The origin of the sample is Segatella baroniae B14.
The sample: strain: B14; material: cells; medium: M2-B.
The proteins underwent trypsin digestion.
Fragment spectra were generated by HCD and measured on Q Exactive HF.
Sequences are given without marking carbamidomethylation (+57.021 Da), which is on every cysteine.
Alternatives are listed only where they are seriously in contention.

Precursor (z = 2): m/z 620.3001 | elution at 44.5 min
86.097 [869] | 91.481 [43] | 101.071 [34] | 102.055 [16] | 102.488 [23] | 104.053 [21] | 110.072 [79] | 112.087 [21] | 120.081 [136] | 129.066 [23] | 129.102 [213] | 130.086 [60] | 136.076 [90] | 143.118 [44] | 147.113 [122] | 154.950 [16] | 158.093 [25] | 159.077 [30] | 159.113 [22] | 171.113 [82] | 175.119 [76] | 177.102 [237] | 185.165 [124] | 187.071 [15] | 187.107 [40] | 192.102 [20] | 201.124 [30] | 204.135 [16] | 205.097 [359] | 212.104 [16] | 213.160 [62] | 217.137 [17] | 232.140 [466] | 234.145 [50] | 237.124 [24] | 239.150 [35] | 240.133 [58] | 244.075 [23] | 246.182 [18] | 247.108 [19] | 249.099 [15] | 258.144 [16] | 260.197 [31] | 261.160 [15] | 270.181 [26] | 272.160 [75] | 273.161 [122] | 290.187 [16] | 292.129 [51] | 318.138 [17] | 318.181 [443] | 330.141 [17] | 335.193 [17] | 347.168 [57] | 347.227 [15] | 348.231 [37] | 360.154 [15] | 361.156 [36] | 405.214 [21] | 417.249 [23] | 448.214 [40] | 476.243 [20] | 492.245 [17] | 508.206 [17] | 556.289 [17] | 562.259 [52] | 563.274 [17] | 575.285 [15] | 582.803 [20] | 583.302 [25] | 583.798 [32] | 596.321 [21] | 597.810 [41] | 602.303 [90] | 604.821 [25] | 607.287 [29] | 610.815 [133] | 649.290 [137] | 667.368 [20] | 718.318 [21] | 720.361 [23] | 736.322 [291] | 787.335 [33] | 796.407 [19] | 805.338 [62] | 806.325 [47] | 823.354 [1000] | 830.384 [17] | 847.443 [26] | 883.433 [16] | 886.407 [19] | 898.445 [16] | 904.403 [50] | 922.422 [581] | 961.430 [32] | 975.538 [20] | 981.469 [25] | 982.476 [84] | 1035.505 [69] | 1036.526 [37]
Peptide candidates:
- GFIVSSSNTN[Deamidated]GR | 99%
PTMs: deamidation on N10 | Calculated mass: 1238.5891 Da | Mass error: -2.8 ppm | Intensity explained: 67% | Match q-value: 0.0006 | Protein: Putative lipoprotein (PBR_1580, D8DU20) | Location: 148-159 | Protein's organism: Segatella baroniae | Observed mass: 1238.586 Da
Interpreted peaks: 86.097 imm L/I; 112.087 imm R-NH3; 120.081 imm F; 158.093 y1-NH3; 159.113 int VS-CO; 175.119 y1; 177.102 a2; 185.165 int IV-CO; 187.107 int VS; 205.097 b2; 213.160 int IV; 232.140 y2; 261.160 int FI; 290.187 a3; 318.181 b3; 330.141 y3-NH3; 347.168 y3; 360.154 y7-NH3++; 417.249 b4; 448.214 y4; 562.259 y5; 649.290 y6; 718.318 y7-H2O; 736.322 y7; 805.338 y8-H2O; 806.325 y8-NH3; 823.354 y8; 922.422 y9; 1035.505 y10